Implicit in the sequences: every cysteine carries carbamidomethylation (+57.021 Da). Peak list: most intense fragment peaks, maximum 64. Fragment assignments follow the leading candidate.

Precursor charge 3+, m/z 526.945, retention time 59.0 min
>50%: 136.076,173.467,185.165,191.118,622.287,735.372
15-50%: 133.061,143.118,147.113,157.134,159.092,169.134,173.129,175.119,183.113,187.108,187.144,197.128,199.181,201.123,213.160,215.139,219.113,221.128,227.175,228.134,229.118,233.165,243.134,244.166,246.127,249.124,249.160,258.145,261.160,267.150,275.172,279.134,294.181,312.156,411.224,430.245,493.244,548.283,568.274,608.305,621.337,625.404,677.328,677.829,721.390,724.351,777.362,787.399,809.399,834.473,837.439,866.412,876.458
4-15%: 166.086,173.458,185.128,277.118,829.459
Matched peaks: y1 147.11, y2 275.17, y4 493.24, y5 622.29, y6 735.37, y7 866.41, b2 213.16, y2-NH3 258.15, a2 185.17
Candidate: IVVTATQMLESMQK
Confidence: very strong
Modifications: none | Formula: C67H119N17O22S2 | Share of listed intensity explained: 21% | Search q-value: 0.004

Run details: Sample details: organism: mouse gut microbiome with Escherichia coli spike-in; material: feces peptides spiked with E. coli peptides; treatment: 13C-labeled E. coli peptide spike-in; dose: 2 atom% 13C. Peptides were generated by digestion with trypsin. These are HCD spectra acquired on Orbitrap Fusion.